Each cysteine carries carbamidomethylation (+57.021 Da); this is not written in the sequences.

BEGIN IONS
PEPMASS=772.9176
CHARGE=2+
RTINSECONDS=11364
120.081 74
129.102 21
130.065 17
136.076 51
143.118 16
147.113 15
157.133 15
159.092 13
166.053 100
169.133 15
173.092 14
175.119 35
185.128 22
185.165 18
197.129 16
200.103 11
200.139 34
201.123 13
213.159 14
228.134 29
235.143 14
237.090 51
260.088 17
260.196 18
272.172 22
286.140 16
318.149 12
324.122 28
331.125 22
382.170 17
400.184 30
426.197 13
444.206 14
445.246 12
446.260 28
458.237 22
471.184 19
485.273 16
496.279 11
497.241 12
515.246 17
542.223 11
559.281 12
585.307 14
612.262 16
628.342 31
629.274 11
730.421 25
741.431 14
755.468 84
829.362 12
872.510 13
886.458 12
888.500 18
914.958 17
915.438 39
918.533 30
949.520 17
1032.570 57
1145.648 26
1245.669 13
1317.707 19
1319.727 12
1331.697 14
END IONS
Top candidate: GGLGDINYPLVADLK
Confidence: confident, 99%
PTMs: none
Elemental formula: C70H113N17O22
Precursor mass error: -2.6 ppm
Cleavages seen: 8 of 14
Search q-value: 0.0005
Observed mass: 1543.821 Da
Stretches of unproven order: G1-L3, G4-D5, P9-V11, A12-D13
Assignments:
147.113 y1
260.196 y2
446.260 y4
755.468 y7
918.533 y8
1032.570 y9
1145.648 y10
1317.707 y12
228.134 b3
400.184 b5
129.102 y1-H2O
382.170 b5-H2O
200.139 a3
286.140 internal LGD
496.279 internal PLVAD
136.076 imm Y

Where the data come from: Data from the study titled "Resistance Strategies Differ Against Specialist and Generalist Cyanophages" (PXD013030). Experimental condition: organism: Synechococcus; treatment: cyanophage infection. Enzyme used for proteolysis: trypsin. Instrument and fragmentation method: Q Exactive, HCD.